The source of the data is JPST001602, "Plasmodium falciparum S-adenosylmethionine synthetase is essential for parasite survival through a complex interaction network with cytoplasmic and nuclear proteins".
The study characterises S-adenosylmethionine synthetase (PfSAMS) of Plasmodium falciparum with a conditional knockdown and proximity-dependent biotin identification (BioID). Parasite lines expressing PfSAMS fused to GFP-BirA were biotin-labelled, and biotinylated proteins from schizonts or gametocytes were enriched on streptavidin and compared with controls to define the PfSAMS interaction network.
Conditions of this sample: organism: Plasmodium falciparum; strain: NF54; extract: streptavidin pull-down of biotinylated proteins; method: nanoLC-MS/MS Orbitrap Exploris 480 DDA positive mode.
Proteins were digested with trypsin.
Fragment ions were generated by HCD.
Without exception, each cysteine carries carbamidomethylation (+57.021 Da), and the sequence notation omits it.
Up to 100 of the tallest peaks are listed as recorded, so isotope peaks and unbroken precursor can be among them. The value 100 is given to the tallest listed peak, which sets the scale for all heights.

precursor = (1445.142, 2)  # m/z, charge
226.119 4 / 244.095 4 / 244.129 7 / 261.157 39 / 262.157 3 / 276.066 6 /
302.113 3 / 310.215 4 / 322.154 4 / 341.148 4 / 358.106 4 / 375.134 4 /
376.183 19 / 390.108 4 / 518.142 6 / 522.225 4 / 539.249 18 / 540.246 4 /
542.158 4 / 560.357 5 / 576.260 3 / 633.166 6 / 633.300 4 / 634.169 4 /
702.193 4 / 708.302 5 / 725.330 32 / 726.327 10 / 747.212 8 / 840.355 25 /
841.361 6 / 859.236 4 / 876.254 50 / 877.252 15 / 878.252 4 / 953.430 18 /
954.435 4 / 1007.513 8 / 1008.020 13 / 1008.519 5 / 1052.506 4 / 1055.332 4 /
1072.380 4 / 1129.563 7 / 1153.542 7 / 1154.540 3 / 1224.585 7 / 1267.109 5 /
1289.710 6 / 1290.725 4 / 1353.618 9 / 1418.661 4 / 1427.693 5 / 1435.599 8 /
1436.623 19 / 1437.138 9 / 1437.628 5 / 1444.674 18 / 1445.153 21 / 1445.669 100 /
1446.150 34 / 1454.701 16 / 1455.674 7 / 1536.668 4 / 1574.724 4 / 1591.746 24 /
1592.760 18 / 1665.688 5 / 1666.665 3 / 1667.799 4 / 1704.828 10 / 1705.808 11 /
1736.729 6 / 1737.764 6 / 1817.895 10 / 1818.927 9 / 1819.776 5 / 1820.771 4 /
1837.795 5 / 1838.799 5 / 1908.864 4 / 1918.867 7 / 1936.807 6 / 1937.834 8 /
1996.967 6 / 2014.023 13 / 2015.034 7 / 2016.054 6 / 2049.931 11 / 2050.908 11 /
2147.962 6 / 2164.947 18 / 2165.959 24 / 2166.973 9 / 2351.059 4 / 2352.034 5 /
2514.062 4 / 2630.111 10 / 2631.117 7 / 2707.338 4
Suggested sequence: no peptide assigned
Observed mass: 2888.269 Da